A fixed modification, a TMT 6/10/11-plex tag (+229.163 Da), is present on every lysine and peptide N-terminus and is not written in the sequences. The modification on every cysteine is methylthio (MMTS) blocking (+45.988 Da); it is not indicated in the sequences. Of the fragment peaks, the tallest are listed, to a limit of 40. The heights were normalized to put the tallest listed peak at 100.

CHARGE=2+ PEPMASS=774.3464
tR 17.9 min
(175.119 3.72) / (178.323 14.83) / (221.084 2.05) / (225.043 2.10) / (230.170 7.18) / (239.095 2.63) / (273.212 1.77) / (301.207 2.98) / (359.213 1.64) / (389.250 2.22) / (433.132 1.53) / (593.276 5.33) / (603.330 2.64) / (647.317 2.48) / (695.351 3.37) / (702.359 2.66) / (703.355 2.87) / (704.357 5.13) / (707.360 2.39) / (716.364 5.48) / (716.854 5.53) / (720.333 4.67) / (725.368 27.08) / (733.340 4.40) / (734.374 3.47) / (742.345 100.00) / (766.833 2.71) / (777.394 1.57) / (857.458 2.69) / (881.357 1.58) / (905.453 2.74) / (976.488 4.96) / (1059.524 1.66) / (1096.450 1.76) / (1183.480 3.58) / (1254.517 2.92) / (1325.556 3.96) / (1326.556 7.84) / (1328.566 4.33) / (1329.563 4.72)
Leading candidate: ASSQSSAGAM[Oxidation]TCR 90%
Modifications: oxidation on M10
Theoretical neutral mass: 1546.6741 Da
Matched intensity: 51%
Cleavages seen: 6 of 12
Source protein: Myomesin 2 (Myom2, Q14BI5)
Protein's organism: Mus musculus
Neutral mass: 1546.678 Da
Stretches of unproven order: S2-Q4, A7-G8, M10-C12
Annotated peaks:
742.345 → precursor-CH4SO(2+)
230.170 → tag ion
976.488 → b9
175.119 → y1
1183.480 → y12-CH4SO
301.207 → b1
905.453 → b8
603.330 → b4
273.212 → a1
1096.450 → y11-CH4SO
1059.524 → b10-CH4SO
881.357 → y9-CH4SO
777.394 → b6

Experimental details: Source organism: Mus musculus. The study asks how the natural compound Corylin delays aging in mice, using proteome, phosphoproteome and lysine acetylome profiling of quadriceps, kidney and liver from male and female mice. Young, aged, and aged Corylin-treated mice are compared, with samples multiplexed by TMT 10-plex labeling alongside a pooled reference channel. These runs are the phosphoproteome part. Sample details: strain: C57BL/6J; material: quadriceps muscle; extract: TiO2 phosphopeptide enrichment (acetyl-lysine flow-through); sex: female; mixed groups: young, aged, aged + Corylin, pooled reference. Digestion was done with trypsin. Instrument for these spectra: Orbitrap Fusion Lumos.